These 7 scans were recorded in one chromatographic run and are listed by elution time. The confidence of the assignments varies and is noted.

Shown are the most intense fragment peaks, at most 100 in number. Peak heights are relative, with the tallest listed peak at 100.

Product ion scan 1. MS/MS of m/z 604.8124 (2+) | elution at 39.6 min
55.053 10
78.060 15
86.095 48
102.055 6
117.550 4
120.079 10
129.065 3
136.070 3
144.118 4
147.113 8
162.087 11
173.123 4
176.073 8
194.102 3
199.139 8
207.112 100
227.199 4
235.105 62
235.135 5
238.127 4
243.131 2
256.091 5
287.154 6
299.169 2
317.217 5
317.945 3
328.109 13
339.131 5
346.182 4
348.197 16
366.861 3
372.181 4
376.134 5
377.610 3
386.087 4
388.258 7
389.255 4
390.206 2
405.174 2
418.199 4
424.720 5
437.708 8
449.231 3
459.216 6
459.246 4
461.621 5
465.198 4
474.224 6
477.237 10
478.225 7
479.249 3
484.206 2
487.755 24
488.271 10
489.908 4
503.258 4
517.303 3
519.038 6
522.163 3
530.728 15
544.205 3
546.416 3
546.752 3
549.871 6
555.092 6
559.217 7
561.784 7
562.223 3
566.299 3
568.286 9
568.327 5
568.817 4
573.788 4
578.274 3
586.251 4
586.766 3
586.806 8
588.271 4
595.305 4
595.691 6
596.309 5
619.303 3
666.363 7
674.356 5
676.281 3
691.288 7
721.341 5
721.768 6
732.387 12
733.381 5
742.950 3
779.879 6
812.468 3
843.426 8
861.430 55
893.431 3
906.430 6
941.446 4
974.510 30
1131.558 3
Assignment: SFIEESQAGIK (confidence 0.99)
Annotated peaks: y1 (147.113), y3 (317.217), y4 (388.258), y7 (732.387), y8 (861.430), y9 (974.510), y9²⁺ (487.755), b2 (235.105), b3 (348.197), b4 (477.237), y8-H2O (843.426), y9-NH3²⁺ (479.249), b4-H2O (459.216), b5-H2O (588.271), a2 (207.112), precursor-NH3²⁺ (596.309), int(AG) (129.065), int(IE) (243.131), imm. L/I (86.095), imm. E (102.055), imm. F (120.079)

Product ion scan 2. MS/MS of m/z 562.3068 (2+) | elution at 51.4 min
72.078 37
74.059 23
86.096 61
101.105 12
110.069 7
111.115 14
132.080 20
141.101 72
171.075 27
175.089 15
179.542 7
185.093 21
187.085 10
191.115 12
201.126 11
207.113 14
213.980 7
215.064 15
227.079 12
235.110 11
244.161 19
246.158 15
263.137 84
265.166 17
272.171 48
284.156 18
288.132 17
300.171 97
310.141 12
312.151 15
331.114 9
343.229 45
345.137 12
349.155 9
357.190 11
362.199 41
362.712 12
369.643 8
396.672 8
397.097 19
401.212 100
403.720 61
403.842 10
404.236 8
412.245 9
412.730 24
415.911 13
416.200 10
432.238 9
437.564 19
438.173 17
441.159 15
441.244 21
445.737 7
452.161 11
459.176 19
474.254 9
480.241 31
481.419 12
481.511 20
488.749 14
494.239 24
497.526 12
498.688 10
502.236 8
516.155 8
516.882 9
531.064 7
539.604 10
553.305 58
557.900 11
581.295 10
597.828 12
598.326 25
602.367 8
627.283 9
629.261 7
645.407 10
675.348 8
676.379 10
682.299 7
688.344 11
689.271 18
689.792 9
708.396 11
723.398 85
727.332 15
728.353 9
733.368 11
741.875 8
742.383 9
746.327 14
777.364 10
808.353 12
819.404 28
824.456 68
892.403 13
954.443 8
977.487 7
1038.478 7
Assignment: IWTPAPDVPK (confidence 0.45)
Annotated peaks: y2 (244.161), y3 (343.229), y7 (723.398), y7²⁺ (362.199), y8 (824.456), y8²⁺ (412.730), b2 (300.171), b3 (401.212), b9 (977.487), y8-H2O²⁺ (403.720), a2 (272.171), precursor-H2O²⁺ (553.305), int(PDV) (312.151), int(PAPDV) (480.241), imm. V (72.078), imm. T (74.059), imm. L/I (86.096)

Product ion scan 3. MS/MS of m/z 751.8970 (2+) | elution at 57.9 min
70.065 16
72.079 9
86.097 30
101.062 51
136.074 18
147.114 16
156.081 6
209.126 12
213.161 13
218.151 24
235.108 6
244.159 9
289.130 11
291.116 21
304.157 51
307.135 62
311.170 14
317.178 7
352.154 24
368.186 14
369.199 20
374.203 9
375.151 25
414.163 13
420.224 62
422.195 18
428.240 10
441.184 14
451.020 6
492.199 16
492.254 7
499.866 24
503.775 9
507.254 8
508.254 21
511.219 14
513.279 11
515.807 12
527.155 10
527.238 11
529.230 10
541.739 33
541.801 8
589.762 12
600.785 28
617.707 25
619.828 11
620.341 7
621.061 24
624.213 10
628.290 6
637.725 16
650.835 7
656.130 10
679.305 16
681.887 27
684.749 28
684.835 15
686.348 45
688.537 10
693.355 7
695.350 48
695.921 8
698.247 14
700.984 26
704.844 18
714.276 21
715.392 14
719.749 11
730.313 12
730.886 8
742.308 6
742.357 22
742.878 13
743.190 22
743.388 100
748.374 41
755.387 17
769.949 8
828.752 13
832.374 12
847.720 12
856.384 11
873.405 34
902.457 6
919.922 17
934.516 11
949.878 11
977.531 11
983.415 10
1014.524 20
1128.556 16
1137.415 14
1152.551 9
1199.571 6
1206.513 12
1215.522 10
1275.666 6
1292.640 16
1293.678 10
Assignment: IPGTSADLQISLC(cam)K (confidence 0.99)
Annotated peaks: y1 (147.114), y3 (420.224), y4 (507.254), y5 (620.341), y12 (1292.640), y13²⁺ (695.350), b8 (755.387), y2-H2O (289.130), y13-H2O²⁺ (686.348), int(TSAD) (375.151), imm. P (70.065), imm. L/I (86.097)

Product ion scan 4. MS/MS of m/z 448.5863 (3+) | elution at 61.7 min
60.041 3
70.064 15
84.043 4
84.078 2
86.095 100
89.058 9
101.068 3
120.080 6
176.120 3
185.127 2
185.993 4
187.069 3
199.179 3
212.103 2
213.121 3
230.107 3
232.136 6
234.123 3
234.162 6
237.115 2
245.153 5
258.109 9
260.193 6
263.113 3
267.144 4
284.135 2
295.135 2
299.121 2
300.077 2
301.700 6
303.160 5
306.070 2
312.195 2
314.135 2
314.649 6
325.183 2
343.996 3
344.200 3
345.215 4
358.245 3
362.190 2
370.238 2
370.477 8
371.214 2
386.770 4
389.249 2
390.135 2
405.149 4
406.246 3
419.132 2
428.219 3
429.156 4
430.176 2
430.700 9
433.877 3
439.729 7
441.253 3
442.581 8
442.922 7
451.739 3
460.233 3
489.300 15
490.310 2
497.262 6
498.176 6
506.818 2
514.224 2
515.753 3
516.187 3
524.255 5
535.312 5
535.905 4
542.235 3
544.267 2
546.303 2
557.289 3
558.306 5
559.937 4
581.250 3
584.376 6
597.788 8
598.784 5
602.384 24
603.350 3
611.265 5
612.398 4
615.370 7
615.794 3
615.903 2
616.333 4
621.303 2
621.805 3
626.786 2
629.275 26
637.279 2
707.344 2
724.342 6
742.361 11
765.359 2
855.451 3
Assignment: LPTDDSLLTQIK (confidence 0.90)
Annotated peaks: y2 (260.193), y4 (489.300), y4²⁺ (245.153), y5 (602.384), y5²⁺ (301.700), y6²⁺ (358.245), b3 (312.195), b6 (629.275), b7 (742.361), b8 (855.451), y5-H2O (584.376), y10-H2O²⁺ (558.306), b6-H2O (611.265), b7-H2O (724.342), precursor-H2O³⁺ (442.581), int(PTD) (314.135), imm. P (70.064), imm. Q-NH3 (84.043), imm. L/I (86.095)

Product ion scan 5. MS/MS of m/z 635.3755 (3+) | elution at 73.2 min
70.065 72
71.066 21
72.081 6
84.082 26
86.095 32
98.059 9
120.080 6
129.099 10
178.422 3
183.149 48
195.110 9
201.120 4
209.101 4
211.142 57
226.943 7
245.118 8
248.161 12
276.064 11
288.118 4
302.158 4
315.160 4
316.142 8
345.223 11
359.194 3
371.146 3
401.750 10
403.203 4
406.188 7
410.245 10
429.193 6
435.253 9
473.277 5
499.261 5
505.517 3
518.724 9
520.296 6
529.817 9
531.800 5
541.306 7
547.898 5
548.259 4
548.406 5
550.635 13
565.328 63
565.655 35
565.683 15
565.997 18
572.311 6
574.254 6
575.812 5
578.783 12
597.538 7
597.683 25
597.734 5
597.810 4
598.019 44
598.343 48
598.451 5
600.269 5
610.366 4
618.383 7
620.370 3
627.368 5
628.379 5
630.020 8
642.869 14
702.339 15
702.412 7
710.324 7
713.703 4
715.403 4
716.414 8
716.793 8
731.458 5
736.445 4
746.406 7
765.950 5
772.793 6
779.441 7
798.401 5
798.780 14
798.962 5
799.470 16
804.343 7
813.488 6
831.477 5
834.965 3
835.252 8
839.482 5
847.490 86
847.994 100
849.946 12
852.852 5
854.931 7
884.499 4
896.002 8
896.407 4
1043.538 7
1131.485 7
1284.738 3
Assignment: LPPPSKPLDLDLTIVSAK (confidence 0.90)
Annotated peaks: y6 (618.383), y7 (731.458), y12 (1284.738), y12²⁺ (642.869), y15²⁺ (798.962), y16²⁺ (847.490), y16³⁺ (565.328), y17²⁺ (896.002), y17³⁺ (597.683), b2 (211.142), b6 (620.370), b9²⁺ (473.277), b10²⁺ (529.817), y2-NH3 (201.120), b8-NH3 (813.488), a2 (183.149), imm. P (70.065), imm. V (72.081), imm. K-NH3 (84.082), imm. L/I (86.095), y17³⁺ isotope (598.019), y16²⁺ isotope (847.994)

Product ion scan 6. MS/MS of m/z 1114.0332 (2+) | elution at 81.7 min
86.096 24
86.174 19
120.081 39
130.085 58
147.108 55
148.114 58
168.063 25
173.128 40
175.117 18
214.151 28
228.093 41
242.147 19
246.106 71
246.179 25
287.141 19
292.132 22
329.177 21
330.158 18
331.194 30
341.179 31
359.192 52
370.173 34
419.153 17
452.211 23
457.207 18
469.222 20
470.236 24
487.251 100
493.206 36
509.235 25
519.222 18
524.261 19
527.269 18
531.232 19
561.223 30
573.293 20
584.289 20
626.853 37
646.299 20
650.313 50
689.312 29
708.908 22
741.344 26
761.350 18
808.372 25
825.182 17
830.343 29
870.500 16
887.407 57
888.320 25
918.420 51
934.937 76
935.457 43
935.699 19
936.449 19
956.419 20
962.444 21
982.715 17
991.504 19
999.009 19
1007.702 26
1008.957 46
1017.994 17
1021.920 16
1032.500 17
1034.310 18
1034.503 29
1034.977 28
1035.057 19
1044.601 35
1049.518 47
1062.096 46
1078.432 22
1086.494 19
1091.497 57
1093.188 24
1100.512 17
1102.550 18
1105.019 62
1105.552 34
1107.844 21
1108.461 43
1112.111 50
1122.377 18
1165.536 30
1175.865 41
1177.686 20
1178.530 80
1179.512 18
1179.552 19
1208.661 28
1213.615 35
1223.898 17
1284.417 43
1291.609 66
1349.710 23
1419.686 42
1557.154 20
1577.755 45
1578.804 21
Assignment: SASIQYGTGAISGFFSEDYVK (confidence 0.99)
Annotated peaks: y2 (246.179), y4 (524.261), y7 (887.407), y8 (1034.503), y9 (1091.497), y10 (1178.530), y11 (1291.609), y11²⁺ (646.299), y13 (1419.686), y15 (1577.755), y17²⁺ (934.937), y19²⁺ (1034.977), b3 (246.106), b4 (359.192), b5 (487.251), b6 (650.313), b8 (808.372), b10 (936.449), b11 (1049.518), y1-NH3 (130.085), b3-H2O (228.093), b4-H2O (341.179), b7-H2O (689.312), b10-H2O (918.420), b11-NH3 (1032.500), a4 (331.194), precursor-H2O²⁺ (1105.019), int(GAI) (242.147), imm. L/I (86.096), imm. F (120.081)

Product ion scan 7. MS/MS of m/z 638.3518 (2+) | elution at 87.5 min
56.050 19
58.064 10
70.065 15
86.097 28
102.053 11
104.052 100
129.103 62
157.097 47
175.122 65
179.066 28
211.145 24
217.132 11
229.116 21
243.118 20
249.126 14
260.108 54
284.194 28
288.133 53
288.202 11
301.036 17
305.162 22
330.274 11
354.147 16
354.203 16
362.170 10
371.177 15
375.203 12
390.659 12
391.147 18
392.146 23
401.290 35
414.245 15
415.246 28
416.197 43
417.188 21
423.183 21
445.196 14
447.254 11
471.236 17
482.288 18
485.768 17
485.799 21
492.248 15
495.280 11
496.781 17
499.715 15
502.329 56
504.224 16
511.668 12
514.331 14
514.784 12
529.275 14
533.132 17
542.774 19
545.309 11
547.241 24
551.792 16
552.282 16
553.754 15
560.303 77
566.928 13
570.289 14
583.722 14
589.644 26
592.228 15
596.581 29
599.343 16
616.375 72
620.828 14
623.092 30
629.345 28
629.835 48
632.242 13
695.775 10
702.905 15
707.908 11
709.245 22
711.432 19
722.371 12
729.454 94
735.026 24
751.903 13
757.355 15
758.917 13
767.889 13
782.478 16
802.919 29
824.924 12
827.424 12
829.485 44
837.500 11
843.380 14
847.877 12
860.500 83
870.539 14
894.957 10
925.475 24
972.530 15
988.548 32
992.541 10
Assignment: GVMQMLNTIIR (confidence 0.99)
Annotated peaks: y1 (175.122), y2 (288.202), y3 (401.290), y4 (502.329), y5 (616.375), y6 (729.454), y7 (860.500), y8 (988.548), y9²⁺ (560.303), b2 (157.097), b3 (288.133), b4 (416.197), b5 (547.241), y5-NH3 (599.343), y9-NH3²⁺ (551.792), a2 (129.103), precursor-H2O²⁺ (629.345), precursor-NH3²⁺ (629.835), int(MQ) (260.108), int(MQM) (391.147), imm. L/I (86.097), imm. M (104.052)

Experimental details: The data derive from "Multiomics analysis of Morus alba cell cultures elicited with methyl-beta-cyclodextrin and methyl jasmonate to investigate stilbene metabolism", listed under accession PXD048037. Taxonomy: Morus alba. Recorded for this sample: material: suspension culture cells; extract: total protein, phenol extraction, tryptic digest; treatment: control (unelicited); time: 72 h. The proteins were cleaved with trypsin. For these measurements the instrument was 6550 iFunnel Q-TOF LC/MS and fragmentation was done by CID.